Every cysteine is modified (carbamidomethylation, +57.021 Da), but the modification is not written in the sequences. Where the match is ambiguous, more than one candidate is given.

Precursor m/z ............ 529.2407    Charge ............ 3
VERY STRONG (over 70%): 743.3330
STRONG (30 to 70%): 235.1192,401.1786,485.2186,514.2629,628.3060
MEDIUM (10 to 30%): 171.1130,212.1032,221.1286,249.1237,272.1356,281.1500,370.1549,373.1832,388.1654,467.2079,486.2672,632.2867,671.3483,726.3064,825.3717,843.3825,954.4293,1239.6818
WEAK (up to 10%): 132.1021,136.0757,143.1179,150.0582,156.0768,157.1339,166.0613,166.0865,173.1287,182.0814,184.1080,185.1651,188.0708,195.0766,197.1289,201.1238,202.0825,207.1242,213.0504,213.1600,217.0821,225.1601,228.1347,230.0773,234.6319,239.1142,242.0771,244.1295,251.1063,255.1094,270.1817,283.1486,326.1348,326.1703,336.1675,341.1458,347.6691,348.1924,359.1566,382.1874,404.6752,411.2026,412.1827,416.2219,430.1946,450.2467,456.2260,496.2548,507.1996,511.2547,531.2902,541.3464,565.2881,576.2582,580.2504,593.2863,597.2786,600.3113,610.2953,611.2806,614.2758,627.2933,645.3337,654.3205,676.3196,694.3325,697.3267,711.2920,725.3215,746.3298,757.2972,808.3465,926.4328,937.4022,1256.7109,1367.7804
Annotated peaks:
150.0582 y1
184.1080 int PN-CO
202.0825 int ND-CO
207.1242 int PH-CO
212.1032 int PN
228.1347 int LN
230.0773 int ND
235.1192 int PH
239.1142 int HT
249.1237 b4-NH3 2+
251.1063 y2
255.1094 b2-NH3
272.1356 b2
336.1675 int PHT
370.1549 y3-H2O
373.1832 a3
382.1874 int FPH
388.1654 y3
401.1786 b3
412.1827 b7-NH3 2+
456.2260 int PNFP
467.2079 y4-H2O
485.2186 y4
486.2672 a4
496.2548 b4-H2O
514.2629 b4
593.2863 int PNFPH
600.3113 a5
610.2953 b5-H2O
611.2806 b5-NH3
614.2758 y5-H2O
628.3060 b5
632.2867 y5
694.3325 int PNFPHT
725.3215 b6-H2O
726.3064 b6-NH3
743.3330 b6
746.3298 y6
825.3717 y7-H2O
843.3825 y7
926.4328 a8
937.4022 b8-NH3
954.4293 b8
Sequence: RDELNDPNFPHTM
Probability: 99%
Not ruled out: none found
Mods: none
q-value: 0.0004
From protein: UDP-glucuronosyltransferase (ugt-62, Q21603)
Location: 231-243
Organism: Caenorhabditis elegans
Precursor neutral mass: 1584.700 Da
Peptide ends: one end was not made by the enzyme
Order not shown by the fragments: R1-D2

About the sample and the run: The sample analysed here came from Caenorhabditis elegans. The study asks whether the disordered C-terminal domain of the synaptonemal complex protein SYP-4 carries phosphorylation sites that regulate meiotic crossovers in C. elegans. HA-tagged SYP-4 was immunoprecipitated from meiotic nuclei of synchronised young adults (three biological replicates; two trypsin-digested, one chymotrypsin-digested) and analysed for phosphosites. There are no treatment or genotype comparisons. Sample details: strain: syp-4::ha(ie29); gfp::cosa-1(meIs8); genotype: HA-tagged SYP-4, GFP-tagged COSA-1; material: meiotic nuclei from germline; time: young adult (48 hours after L1); medium: peptone-enriched nematode growth medium with E. coli OP50; treatment: bait: anti-HA antibody (SYP-4::HA); extract: anti-HA immunoprecipitation, in-gel digestion. The proteins underwent chymotrypsin digestion.